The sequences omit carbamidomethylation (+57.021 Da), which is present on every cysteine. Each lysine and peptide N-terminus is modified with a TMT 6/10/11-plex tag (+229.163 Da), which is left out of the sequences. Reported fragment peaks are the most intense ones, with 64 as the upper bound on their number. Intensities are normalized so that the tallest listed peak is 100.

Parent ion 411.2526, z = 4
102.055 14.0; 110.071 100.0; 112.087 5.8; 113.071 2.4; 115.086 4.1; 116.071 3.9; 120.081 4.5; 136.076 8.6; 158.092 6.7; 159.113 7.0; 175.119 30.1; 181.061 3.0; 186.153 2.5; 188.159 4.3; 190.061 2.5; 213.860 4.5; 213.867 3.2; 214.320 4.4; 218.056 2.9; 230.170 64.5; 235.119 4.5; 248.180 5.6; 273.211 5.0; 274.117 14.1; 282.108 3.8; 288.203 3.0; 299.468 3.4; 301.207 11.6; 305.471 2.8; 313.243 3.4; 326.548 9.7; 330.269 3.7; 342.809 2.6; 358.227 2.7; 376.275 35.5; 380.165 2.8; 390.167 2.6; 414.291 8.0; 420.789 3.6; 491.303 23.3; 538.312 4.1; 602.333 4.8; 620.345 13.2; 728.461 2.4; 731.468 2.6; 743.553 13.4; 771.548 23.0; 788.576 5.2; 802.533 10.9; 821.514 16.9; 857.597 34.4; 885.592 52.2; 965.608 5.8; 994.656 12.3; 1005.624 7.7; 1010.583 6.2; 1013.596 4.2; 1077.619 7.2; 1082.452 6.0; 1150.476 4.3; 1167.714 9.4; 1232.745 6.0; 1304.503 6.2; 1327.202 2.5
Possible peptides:
#1 ALKNHEDK (0.99)
Mods: only the fixed ones; Elemental formula: C64[13C]12H127N16[15N]3O20; Mass error: -0.3 ppm; Share of listed intensity explained: 59%; Backbone bonds with an ion: 7 of 7; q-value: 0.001
Ion assignments: 102.055 (immonium E), 110.071 (immonium H), 230.170 (tag ion), 273.211 (a1), 301.207 (b1), 376.275 (y1), 414.291 (b2), 491.303 (y2), 602.333 (y3-H2O), 620.345 (y3), 743.553 (a3), 771.548 (b3), 857.597 (a4), 885.592 (b4), 1005.624 (b5-NH3)

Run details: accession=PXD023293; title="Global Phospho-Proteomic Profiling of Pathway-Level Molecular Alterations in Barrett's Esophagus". The sample is from Homo sapiens. Recorded for this sample: material: esophageal biopsy; multiplexed: Barrett's esophagus, paired adjacent normal and non-Barrett's control biopsies. The digestion used trypsin. What were the spectra measured on? Q Exactive HF-X. Peaks come from MaxQuant's processed lists, in which most multiply charged fragments are given as 1+.